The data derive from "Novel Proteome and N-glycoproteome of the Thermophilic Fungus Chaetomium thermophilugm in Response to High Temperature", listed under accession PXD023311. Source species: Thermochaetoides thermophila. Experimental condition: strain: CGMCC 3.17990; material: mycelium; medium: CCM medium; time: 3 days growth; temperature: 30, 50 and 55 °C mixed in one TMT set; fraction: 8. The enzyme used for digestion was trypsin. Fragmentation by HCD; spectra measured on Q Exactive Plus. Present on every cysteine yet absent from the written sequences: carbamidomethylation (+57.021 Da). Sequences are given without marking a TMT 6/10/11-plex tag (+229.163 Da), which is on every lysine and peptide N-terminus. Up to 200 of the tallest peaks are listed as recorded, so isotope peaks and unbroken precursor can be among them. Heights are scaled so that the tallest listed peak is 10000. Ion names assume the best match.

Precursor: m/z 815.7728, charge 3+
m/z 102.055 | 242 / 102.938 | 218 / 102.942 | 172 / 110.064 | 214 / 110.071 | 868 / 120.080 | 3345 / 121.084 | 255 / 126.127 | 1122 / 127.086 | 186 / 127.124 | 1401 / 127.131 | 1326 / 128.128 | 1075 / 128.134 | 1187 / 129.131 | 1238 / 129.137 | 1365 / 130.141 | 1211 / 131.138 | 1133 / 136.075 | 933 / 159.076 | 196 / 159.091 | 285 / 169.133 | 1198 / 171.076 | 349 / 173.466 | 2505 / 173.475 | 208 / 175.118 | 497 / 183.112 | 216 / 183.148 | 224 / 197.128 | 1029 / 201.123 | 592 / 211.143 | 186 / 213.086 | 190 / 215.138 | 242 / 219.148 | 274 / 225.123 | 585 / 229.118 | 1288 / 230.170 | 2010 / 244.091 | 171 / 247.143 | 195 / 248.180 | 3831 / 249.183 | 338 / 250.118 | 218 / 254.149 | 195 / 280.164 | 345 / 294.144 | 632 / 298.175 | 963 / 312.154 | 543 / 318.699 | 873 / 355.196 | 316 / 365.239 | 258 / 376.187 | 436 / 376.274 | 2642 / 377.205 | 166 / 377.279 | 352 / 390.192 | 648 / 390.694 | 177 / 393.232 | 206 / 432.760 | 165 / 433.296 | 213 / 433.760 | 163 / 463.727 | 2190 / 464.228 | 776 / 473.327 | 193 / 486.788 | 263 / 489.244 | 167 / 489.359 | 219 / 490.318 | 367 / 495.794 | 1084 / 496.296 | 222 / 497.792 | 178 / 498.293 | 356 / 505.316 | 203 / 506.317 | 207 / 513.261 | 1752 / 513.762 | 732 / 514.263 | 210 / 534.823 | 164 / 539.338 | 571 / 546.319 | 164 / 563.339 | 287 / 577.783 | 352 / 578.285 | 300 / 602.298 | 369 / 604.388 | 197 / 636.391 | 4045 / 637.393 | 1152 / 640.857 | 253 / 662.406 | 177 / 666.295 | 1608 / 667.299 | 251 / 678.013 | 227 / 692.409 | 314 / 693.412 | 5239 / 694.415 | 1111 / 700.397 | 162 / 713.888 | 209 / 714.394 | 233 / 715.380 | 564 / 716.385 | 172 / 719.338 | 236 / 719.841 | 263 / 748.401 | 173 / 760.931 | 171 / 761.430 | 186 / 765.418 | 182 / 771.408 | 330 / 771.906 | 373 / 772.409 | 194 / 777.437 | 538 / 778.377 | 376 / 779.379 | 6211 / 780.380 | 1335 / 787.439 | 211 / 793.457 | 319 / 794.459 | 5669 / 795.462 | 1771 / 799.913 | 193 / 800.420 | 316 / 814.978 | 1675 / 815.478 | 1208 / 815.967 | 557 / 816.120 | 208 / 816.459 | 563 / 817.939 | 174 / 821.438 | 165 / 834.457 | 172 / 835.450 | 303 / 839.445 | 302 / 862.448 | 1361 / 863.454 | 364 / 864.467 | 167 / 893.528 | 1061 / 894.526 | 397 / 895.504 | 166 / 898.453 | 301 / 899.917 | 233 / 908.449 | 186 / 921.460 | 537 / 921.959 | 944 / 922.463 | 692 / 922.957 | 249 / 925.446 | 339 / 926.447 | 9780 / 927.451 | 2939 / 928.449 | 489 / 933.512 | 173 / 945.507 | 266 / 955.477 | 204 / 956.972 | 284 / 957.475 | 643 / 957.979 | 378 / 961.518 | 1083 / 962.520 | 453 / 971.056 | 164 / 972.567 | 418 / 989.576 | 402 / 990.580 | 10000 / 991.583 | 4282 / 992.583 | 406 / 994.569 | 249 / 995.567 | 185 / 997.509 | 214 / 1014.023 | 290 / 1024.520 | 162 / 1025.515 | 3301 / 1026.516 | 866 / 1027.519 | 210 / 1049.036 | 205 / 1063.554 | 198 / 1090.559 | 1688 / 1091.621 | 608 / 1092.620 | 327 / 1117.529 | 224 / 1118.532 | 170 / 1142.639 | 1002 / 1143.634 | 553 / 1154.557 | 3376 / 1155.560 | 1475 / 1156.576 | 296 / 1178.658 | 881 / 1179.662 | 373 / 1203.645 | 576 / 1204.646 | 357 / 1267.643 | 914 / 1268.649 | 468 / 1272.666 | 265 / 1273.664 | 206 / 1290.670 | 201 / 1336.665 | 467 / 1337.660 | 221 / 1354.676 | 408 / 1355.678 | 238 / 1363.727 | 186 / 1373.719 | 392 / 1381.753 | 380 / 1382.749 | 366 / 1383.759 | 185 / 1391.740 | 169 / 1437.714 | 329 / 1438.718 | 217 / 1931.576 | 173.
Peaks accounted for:
102.055: imm E
120.080: imm F
121.084: imm F 13C
126.127: tag reporter
127.124: tag reporter
127.131: tag reporter
128.128: tag reporter
128.134: tag reporter
129.131: tag reporter
129.137: tag reporter
130.141: tag reporter
131.138: tag reporter
136.075: imm Y
159.076: int TG
169.133: int PV-CO
183.112: int LS-H2O
197.128: int PV
201.123: int LS
219.148: int FV-CO
229.118: int DL
230.170: tag ion
247.143: int FV
280.164: int TPV-H2O
298.175: int TPV
318.699: y3^2
355.196: int PVTG
376.187: int DLF
376.274: y1
377.205: b1
377.279: y1 13C
486.788: y7-H2O^2
495.794: y7^2
496.296: y7^2 13C
539.338: y2
546.319: y8^2
602.298: b4-CH4SO
636.391: y3
637.393: y3 13C
666.295: b4
667.299: b4 13C
693.412: y4
694.415: y4 13C
715.380: b5-CH4SO
716.385: b5-CH4SO 13C
777.437: y5-NH3
779.379: b5
780.380: b5 13C
794.459: y5
795.462: y5 13C
862.448: b6-CH4SO
863.454: b6-CH4SO 13C
893.528: y6
894.526: y6 13C
898.453: a6
926.447: b6
927.451: b6 13C
928.449: b6 13C2
961.518: b7-CH4SO
962.520: b7-CH4SO 13C
972.567: y7-H2O
990.580: y7
991.583: y7 13C
992.583: y7 13C2
1025.515: b7
1026.516: b7 13C
1027.519: b7 13C2
1090.559: b8-CH4SO
1091.621: y8
1092.620: y8 13C
1154.557: b8
1155.560: b8 13C
1178.658: y9
1179.662: y9 13C
1203.645: b9-CH4SO
1204.646: b9-CH4SO 13C
1267.643: b9
1268.649: b9 13C
1290.670: b10-CH4SO
1336.665: b10-H2O
1337.660: b10-H2O 13C
1354.676: b10
1355.678: b10 13C
1437.714: b11-H2O
1438.718: b11-H2O 13C
Proposed sequence: M[Oxidation]SSDLFVELSTPVTGPYK (confident, 99%)
Formula: C105[13C]8H179N21[15N]2O34S; Monoisotopic mass: 2444.2915 Da; Precursor mass error: +2.1 ppm; Cleavages seen: 15 of 17; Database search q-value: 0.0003; Protein match: aldehyde dehydrogenase (NAD(+)) (CTHT_0006570, G0RYG1); Species: Chaetomium thermophilum; Order not shown by the fragments: S2-D4